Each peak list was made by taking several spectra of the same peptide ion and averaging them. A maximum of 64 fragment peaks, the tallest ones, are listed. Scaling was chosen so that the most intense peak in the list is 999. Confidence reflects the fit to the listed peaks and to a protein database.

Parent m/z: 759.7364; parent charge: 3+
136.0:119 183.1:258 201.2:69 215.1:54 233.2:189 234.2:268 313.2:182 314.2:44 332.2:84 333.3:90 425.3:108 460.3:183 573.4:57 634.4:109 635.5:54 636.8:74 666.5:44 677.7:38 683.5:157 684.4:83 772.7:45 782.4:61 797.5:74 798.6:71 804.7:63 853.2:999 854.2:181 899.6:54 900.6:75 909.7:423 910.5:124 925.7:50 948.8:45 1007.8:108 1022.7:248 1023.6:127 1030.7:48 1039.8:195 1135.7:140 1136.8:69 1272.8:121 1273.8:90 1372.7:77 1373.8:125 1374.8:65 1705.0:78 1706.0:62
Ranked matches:
* AQLM[Oxidation]IPYATHLLQFTEAVSK: 99%
Mods: oxidation on M4 | Elemental formula: C104H165N25O30S | Calculated mass: 2276.1875 Da | Explained intensity: 73% | Order taken from the database: A1-Q2, Y7-A8, L12-F14, T15-A17, S19-K20
Assignments: 136.0 (Y immonium), 183.1 (b2-NH3), 234.2 (y2), 313.2 (b3), 333.3 (y3), 425.3 (y11^3), 460.3 (b4), 573.4 (b5), 634.4 (y6), 635.5 (y6+i), 636.8 (y11^2), 804.7 (y14^2), 853.2 (y15^2), 900.6 (y16-H2O^2), 909.7 (y16^2 or y8), 1022.7 (y9), 1023.6 (y9+i), 1030.7 (y18-H2O^2), 1039.8 (y18^2), 1135.7 (y10), 1136.8 (y10+i), 1272.8 (y11), 1273.8 (y11+i), 1373.8 (y12), 1374.8 (y12+i), 1705.0 (y15), 1706.0 (y15+i)

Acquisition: organism=Zea mays. Fragmentation = HCD. MS2 resolution: low (0.5 m/z tolerance).